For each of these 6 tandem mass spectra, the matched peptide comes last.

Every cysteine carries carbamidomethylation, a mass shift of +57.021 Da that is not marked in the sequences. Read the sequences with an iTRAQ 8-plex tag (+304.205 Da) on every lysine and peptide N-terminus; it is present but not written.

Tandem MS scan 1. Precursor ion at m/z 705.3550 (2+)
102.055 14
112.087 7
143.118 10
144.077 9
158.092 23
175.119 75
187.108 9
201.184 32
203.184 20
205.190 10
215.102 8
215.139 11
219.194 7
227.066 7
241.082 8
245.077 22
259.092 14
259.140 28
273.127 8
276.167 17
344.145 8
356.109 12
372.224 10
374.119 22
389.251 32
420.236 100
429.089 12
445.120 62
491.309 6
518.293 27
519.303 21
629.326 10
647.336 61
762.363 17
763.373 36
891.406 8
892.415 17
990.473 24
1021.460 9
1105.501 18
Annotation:
175.119,y1
276.167,y2
389.251,y3
518.293,y4
647.336,y5
762.363,y6
891.406,y7
990.473,y8
420.236,b1
519.303,b2
763.373,b4
892.415,b5
1021.460,b6
158.092,y1-NH3
259.140,y2-NH3
372.224,y3-NH3
629.326,y5-H2O
491.309,a2
215.139,internal LT
227.066,internal ED-H2O
241.082,internal EE-H2O
245.077,internal ED
259.092,internal EE
344.145,internal VED
356.109,internal EDE-H2O
374.119,internal EDE
102.055,immonium E
112.087,immonium R-NH3
Proposed peptide: DVEDEELTR (very strong)
Formula: C51[13C]7H96N15[15N]O24
Order not fixed by the main ion series: none

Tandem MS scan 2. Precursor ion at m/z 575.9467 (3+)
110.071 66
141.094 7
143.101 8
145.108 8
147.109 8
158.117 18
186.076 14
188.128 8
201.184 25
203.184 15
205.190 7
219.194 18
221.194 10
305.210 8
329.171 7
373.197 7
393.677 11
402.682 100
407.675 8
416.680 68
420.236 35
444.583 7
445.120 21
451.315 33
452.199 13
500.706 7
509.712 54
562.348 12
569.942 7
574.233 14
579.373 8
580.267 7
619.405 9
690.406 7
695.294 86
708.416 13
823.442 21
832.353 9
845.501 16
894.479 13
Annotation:
451.315,y1
579.373,y2
708.416,y3
823.442,y4
894.479,y5
420.236,b1
580.267,b2
695.294,b3
832.353,b4
416.680,b4(2+)
452.199,b5(2+)
509.712,b6(2+)
574.233,b7(2+)
562.348,y2-NH3
690.406,y3-H2O
407.675,b4-H2O(2+)
500.706,b6-H2O(2+)
569.942,precursor-H2O(3+)
110.071,immonium H
305.210,cleaved tag
Proposed peptide: DCDHADEQK (very strong)
Formula: C56[13C]14H112N20[15N]2O26S
Order not fixed by the main ion series: none

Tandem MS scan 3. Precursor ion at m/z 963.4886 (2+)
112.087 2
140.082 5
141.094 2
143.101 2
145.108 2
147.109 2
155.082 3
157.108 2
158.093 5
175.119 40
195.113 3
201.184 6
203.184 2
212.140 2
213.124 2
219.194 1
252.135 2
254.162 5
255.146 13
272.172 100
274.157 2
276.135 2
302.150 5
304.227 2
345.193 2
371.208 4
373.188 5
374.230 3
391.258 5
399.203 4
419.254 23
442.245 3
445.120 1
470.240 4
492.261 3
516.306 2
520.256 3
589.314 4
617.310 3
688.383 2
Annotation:
175.119,y1
272.172,y2
419.254,b1
516.306,b2
157.108,y1-H2O
158.093,y1-NH3
254.162,y2-H2O
255.146,y2-NH3
391.258,a1
155.082,internal PG
195.113,internal PP
252.135,internal PPG
276.135,internal GFA
302.150,internal PGF
373.188,internal PGFA
399.203,internal PPGF
470.240,internal PPGFA
520.256,internal PGFAF
617.310,internal PPGFAF
112.087,immonium R-NH3
Proposed peptide: NPPGFAFVEFEDPR (strong)
Formula: C83[13C]7H128N21[15N]O25
Order not fixed by the main ion series: P3-D12

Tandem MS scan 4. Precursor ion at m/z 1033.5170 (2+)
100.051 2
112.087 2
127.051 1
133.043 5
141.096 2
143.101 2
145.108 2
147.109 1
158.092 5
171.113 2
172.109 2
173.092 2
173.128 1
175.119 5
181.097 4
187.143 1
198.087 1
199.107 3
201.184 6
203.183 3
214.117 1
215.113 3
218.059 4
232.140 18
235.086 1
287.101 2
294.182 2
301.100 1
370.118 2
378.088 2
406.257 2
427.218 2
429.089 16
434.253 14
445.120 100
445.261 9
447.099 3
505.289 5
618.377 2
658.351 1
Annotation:
175.119,y1
232.140,y2
658.351,y6
434.253,b1
505.289,b2
618.377,b3
158.092,y1-NH3
215.113,y2-NH3
406.257,a1
378.088,internal CGC
427.218,internal PTLD
112.087,immonium R-NH3
133.043,immonium C(cam)
Proposed peptide: EALCGCTVNVPTLDGR (strong)
Formula: C78[13C]7H144N25[15N]O29S2
Order not fixed by the main ion series: C4-V10, P11-D14

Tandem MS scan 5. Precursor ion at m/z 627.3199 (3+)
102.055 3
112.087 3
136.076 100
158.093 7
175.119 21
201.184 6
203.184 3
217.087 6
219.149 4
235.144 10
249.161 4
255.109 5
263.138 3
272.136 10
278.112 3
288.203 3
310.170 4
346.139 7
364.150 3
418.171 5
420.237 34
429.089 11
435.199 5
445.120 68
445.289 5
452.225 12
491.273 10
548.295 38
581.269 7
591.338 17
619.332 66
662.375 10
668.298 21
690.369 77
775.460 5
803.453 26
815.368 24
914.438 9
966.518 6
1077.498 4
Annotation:
175.119,y1
452.225,y3
581.269,y4
668.298,y5
815.368,y6
914.438,y7
1077.498,y8
420.237,b1
491.273,b2
548.295,b3
619.332,b4
690.369,b5
803.453,b6
966.518,b7
158.093,y1-NH3
272.136,y2-NH3
435.199,y3-NH3
591.338,a4
662.375,a5
775.460,a6
235.144,internal YV-CO
263.138,internal YV
278.112,internal YN
346.139,internal FSE-H2O
364.150,internal FSE
102.055,immonium E
112.087,immonium R-NH3
136.076,immonium Y
Proposed peptide: DAGAALYVFSEYNR (very strong)
Formula: C78[13C]7H126N21[15N]O26
Order not fixed by the main ion series: Y12-N13

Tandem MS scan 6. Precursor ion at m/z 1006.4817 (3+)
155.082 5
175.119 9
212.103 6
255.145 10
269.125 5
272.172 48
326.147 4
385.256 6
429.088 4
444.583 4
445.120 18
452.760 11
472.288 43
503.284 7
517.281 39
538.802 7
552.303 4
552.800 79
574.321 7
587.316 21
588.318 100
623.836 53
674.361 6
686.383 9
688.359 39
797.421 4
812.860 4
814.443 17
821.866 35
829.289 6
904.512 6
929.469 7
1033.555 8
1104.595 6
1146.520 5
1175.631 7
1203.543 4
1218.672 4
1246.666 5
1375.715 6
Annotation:
175.119,y1
272.172,y2
385.256,y3
472.288,y4
587.316,y5
686.383,y6
814.443,y7
929.469,y8
1146.520,y10
1203.543,y11
821.866,y18(2+)
904.512,b5
452.760,b5(2+)
1033.555,b6
517.281,b6(2+)
1104.595,b7
552.800,b7(2+)
1175.631,b8
588.318,b8(2+)
1246.666,b9
623.836,b9(2+)
1375.715,b10
688.359,b10(2+)
255.145,y2-NH3
797.421,y7-NH3
812.860,y18-H2O(2+)
1218.672,a9
155.082,internal PG
212.103,internal PGG
269.125,internal PGGG
326.147,internal PGGGG
Proposed peptide: SRNLEEAAAEPGGGGGGGGCDQVDSIPR (very strong)
Formula: C114[13C]7H197N40[15N]O47S
Order not fixed by the main ion series: S1-E5, P11-G17, G19-C20

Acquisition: The specimen is from Rattus rattus. Protease: trypsin. Instrument and fragmentation method: LTQ Orbitrap Velos, HCD.